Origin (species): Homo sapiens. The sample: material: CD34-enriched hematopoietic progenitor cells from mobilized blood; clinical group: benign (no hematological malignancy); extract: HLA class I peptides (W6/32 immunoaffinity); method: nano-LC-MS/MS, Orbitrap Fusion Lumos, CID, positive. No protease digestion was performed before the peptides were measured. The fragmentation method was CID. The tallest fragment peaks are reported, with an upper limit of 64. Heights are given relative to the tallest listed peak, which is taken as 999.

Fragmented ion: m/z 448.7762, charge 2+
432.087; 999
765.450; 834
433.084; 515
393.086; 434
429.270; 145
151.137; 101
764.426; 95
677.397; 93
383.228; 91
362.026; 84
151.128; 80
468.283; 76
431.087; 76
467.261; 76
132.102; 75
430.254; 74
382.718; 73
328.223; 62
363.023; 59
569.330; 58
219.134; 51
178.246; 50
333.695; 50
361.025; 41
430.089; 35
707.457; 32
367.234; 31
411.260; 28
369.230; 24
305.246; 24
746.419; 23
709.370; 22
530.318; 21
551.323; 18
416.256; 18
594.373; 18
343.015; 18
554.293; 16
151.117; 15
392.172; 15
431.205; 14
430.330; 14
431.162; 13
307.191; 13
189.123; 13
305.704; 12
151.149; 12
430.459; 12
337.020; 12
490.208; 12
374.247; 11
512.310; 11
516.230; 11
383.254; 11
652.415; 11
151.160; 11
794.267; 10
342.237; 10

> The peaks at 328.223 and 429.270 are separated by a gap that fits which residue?
The difference is 101.047, which corresponds to threonine (T), residue mass 101.048.

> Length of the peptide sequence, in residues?
Residue count: 9.

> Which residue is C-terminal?
Leucine or isoleucine (L/I)

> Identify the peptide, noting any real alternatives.
VPAVTTPVL [very high]

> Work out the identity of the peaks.
132.10 = y1+, 328.22 = y3+, 429.27 = y4+, 530.32 = y5+, 367.23 = b4+, 468.28 = b5+, 569.33 = b6+, 765.45 = b8+, 411.26 = y4-H2O+, 512.31 = y5-H2O+, 551.32 = b6-H2O+

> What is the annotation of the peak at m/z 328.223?
You are looking at y3+ at m/z 328.223, which corresponds to the last 3 residues (PVL), charge 1+.

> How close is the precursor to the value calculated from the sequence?
m/z calculated: 448.7762. Resulting error: 0.0 ppm.

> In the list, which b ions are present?
b4, b5, b6 and b8.

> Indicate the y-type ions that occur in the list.
y1, y3, y4 and y5.